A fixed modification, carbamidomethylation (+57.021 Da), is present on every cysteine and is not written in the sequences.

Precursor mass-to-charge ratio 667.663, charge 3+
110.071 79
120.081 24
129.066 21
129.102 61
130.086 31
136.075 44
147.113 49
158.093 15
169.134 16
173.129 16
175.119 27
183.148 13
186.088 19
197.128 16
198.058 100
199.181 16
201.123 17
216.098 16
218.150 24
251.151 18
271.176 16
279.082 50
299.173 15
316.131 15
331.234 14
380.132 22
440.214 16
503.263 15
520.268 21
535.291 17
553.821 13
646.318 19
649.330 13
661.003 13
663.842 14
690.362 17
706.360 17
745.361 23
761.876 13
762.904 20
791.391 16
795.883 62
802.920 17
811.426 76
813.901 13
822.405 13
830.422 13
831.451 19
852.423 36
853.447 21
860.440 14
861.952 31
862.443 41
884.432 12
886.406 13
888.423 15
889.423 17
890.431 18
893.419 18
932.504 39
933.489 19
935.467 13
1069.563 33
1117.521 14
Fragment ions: {"y1": 147.11, "y2": 218.15, "y3": 331.23, "y8": 831.45, "y9": 932.50, "y10": 1069.56, "y10^2+": 535.29, "y12^2+": 649.33, "y13^2+": 706.36, "y14^2+": 762.90, "y15^2+": 811.43, "y16^2+": 861.95, "y17^2+": 935.47, "b2": 279.08, "b3": 380.13, "y1-H2O": 129.10, "y1-NH3": 130.09, "y2-NH3": 201.12, "y15-NH3^2+": 802.92, "y16-NH3^2+": 853.45, "b3-CH4SO": 316.13, "internal NLA": 299.17, "internal PIND": 440.21, "imm H": 110.07}
Top candidate: MM[Oxidation]TPINDLHTADSLNLAK 80%; or M[Oxidation]MTPINDLHTADSLNLAK 15%

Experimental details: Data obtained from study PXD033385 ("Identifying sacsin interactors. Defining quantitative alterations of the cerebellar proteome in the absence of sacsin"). The study covers Homo sapiens and Mus musculus. Sample conditions: strain: C57BL/6; material: cerebellum; genotype: Sacs knockout; extract: whole tissue lysate (8 M urea); method: Orbitrap Exploris 480. Digested with trypsin. Note that fragmentation was by HCD.